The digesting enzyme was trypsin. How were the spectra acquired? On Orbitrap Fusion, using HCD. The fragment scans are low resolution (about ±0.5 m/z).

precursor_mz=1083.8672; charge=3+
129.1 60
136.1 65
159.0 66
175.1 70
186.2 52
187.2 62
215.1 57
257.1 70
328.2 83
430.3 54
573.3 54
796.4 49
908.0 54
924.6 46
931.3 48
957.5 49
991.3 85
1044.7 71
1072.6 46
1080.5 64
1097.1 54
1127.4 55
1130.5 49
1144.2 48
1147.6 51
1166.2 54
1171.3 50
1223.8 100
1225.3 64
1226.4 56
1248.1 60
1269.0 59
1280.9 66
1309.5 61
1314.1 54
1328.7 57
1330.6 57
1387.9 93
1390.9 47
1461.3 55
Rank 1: AANAFDVDGETAAMLVSVAM[+15.9949]N[+0.9840]DDQPIAVLKR
Estimated probability: 45%
Not ruled out: AANAFDVDGETAAM[+15.9949]LVSVAMN[+0.9840]DDQPIAVLKR - 25%; AANAFDVDGETAAM[+15.9949]LVSVAMNDDQPIAVLKR isolated at M+1 - 5%; other - 25%
Neutral mass: 3248.580 Da
Peaks accounted for, taking the likeliest candidate:
129.1 60 n/a
136.1 65 n/a
159.0 66 n/a
175.1 70 y1
186.2 52 n/a
187.2 62 n/a
215.1 57 n/a
257.1 70 b3
328.2 83 b4
430.3 54 n/a
573.3 54 n/a
796.4 49 y7
908.0 54 n/a
924.6 46 y8
931.3 48 n/a
957.5 49 n/a
991.3 85 b20++
1044.7 71 y19++
1072.6 46 n/a
1080.5 64 y20++
1097.1 54 b22-H2O++
1127.4 55 n/a
1130.5 49 y21++
1144.2 48 n/a
1147.6 51 n/a
1166.2 54 n/a
1171.3 50 n/a
1223.8 100 y23++
1225.3 64 n/a
1226.4 56 n/a
1248.1 60 n/a
1269.0 59 n/a
1280.9 66 n/a
1309.5 61 n/a
1314.1 54 n/a
1328.7 57 n/a
1330.6 57 y25++
1387.9 93 n/a
1390.9 47 n/a
1461.3 55 n/a